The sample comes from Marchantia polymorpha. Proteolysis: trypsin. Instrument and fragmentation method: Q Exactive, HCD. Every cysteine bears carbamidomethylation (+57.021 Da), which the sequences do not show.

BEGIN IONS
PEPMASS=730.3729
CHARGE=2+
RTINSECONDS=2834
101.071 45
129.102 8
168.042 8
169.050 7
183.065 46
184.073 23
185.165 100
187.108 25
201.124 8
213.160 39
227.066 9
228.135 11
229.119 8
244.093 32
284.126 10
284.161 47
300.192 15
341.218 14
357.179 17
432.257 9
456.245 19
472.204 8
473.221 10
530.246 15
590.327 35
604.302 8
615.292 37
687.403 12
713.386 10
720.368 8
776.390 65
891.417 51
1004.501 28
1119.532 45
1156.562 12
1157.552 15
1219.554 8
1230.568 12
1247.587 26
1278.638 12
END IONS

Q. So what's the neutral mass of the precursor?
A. Result 1458.731 Da; calc: (m/z − 1.00728) × 2.

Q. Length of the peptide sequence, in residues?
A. Residue count: 14.

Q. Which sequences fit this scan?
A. LVQDLDGEGTRTVG, high, 99%

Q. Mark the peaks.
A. 432.26 y4, 590.33 y6, 776.39 y8, 891.42 y9, 1004.50 y10, 1119.53 y11, 1247.59 y12, 213.16 b2, 341.22 b3, 456.25 b4, 1230.57 y12-NH3, 615.29 y12-H2O^2, 185.17 a2, 201.12 internal-TV, 228.14 internal-VQ, 229.12 internal-DL, 244.09 internal-QD, 357.18 internal-QDL, 472.20 internal-QDLD, 101.07 imm(Q)

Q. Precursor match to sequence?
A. The error is -0.1 ppm, given a calculated m/z of 730.3730.

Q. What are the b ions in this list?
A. b2, b3 and b4.